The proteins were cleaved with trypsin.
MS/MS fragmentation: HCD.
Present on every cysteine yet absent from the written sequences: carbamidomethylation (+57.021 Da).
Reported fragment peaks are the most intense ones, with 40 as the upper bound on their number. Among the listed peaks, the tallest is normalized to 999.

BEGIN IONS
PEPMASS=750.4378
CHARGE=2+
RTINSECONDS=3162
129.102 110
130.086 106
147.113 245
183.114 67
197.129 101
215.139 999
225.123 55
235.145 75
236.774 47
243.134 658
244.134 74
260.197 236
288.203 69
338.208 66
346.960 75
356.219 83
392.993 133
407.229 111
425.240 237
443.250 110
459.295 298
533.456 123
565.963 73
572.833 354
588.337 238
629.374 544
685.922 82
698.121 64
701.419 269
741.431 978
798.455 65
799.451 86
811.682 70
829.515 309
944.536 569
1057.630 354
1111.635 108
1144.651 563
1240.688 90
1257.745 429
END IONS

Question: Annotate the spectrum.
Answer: 147.113 = y1, 260.197 = y2, 459.295 = y4, 588.337 = y5, 701.419 = y6, 829.515 = y7, 944.536 = y8, 1057.630 = y9, 1144.651 = y10, 572.833 = y10++, 1257.745 = y11, 629.374 = y11++, 685.922 = y12++, 243.134 = b2, 356.219 = b3, 443.250 = b4, 799.451 = b7, 1240.688 = b11, 129.102 = y1-H2O, 130.086 = y1-NH3, 225.123 = b2-H2O, 338.208 = b3-H2O, 425.240 = b4-H2O, 215.139 = a2, 741.431 = prec-H2O++

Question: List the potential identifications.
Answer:
1. EILSLDKLEAQLK - 0.99

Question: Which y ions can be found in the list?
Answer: y1, y2, y4, y5, y6, y7, y8, y9, y10, y11 and y12.

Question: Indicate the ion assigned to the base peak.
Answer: The ion a2 gives the peak at m/z 215.139; it corresponds to the first 2 residues (EI), charge 1+, minus CO.

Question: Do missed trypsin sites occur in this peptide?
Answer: 1; cleavage was missed after K7.

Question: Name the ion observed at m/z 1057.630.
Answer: The peak at m/z 1057.630 is assigned to y9, which represents the last 9 residues (LDKLEAQLK), charge 1+.